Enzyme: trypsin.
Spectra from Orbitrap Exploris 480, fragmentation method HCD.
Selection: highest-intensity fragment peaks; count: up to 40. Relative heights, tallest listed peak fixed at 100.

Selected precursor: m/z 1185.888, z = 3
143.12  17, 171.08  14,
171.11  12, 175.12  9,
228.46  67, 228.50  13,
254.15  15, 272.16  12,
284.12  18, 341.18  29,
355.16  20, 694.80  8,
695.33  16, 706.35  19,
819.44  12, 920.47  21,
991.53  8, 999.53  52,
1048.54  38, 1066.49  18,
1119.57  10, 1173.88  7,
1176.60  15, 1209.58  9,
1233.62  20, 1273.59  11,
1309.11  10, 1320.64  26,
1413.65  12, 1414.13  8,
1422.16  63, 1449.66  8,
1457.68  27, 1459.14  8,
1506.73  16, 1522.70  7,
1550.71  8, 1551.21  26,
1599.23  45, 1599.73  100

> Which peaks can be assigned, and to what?
143.12,a2
171.11,b2
175.12,y1
254.15,b3-H2O
272.16,b3
284.12,int. PGE
341.18,b4-H2O
355.16,int. PGEA
695.33,b8-H2O
706.35,y7
819.44,y8
920.47,y9
991.53,y10
1048.54,y11
1119.57,y12
1176.60,y13
1209.58,y25²⁺
1233.62,y14
1273.59,y27²⁺
1309.11,y28²⁺
1320.64,y15
1413.65,y30-NH3²⁺
1422.16,y30²⁺
1457.68,y31²⁺
1506.73,y17
1550.71,y33²⁺
1551.21,y33²⁺+i
1599.23,y34²⁺
1599.73,y34²⁺+i

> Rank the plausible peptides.
GLTSPGEAPEAGARAPEEEAEGESGGAGATLSSAQSAR
Confidence: very high, 99%

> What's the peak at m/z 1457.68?
m/z 1457.68 is labelled y31²⁺, which refers to the last 31 residues (APEAGARAPEEEAEGESGGAGATLSSAQSAR), charge 2+.

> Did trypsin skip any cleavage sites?
Missed after R14; count 1.

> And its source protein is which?
Isoform 1 of PHD finger protein 1 (PHF1, O43189-2), residues 357 to 394.